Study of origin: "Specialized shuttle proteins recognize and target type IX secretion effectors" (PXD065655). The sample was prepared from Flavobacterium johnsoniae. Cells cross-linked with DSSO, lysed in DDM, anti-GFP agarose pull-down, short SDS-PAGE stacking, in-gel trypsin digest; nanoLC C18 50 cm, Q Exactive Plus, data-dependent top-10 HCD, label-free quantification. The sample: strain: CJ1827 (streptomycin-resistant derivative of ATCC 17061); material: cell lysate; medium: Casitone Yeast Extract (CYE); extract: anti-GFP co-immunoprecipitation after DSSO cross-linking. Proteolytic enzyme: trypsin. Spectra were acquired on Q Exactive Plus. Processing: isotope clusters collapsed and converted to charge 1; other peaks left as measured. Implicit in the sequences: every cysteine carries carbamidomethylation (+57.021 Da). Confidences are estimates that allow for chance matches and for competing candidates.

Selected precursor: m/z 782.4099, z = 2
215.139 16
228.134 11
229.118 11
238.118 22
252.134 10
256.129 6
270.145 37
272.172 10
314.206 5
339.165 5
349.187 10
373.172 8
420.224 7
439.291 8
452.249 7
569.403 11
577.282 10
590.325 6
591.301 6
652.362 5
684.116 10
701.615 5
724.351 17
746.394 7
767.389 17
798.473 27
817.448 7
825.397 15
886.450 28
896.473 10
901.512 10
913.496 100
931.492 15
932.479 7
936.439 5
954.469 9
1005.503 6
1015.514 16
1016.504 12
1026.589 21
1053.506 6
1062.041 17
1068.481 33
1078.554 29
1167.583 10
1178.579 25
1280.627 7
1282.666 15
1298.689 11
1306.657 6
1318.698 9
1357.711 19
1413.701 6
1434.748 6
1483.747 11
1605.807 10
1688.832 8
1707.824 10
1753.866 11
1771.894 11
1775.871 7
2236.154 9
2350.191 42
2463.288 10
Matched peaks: 590.33: y5; 817.45: y7; 931.49: y8; 1078.55: y9; 1306.66: y11; 373.17: b4; 913.50: y8-H2O
Possible sequences:
1) ASVDLFNNITNSLR (90%)
Modifications: none
Monoisotopic mass: 1562.8053 Da
Precursor error: -0.0 ppm
Intensity explained: 20%
Bonds covered: 6 of 13
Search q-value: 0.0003
Observed mass: 1562.805 Da
Residues the ladder does not order: A1-V3, N8-I9, T10-R14